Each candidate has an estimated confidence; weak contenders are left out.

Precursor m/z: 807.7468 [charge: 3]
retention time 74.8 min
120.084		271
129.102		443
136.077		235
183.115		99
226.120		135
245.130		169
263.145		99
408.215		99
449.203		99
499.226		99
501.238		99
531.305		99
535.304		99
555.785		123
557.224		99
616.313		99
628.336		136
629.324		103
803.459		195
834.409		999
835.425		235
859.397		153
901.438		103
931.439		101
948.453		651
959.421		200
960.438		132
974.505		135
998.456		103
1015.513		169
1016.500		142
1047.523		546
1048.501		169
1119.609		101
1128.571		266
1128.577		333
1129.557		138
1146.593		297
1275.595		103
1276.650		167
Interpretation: GVGADKEPFNLFVVNPENGYVR (strong)
PTMs: none
Precursor error: +2.5 ppm
Intensity explained: 59%
Interpreted peaks: a2 = 129.102, Imm-Y = 136.077, internal-PF = 245.130, b11-H2O(2+) = 555.785, b12-H2O(2+) = 629.324, y7 = 834.409, b9 = 901.438, y8-NH3 = 931.439, y8 = 948.453, b10-NH3 = 998.456, y9 = 1047.523, b11 = 1128.571, y10-H2O = 1128.577, y10-NH3 = 1129.557, y10 = 1146.593, y11-NH3 = 1276.650

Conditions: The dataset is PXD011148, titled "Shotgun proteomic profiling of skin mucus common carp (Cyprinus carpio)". Sample species: Cyprinus carpio. Sample details: material: skin mucus; treatment: Ichthyophthirius multifiliis exposure by cohabitation; time: 9 days post-exposure; group: exposed 9 days. Enzyme: trypsin. Data acquired on TripleTOF 5600.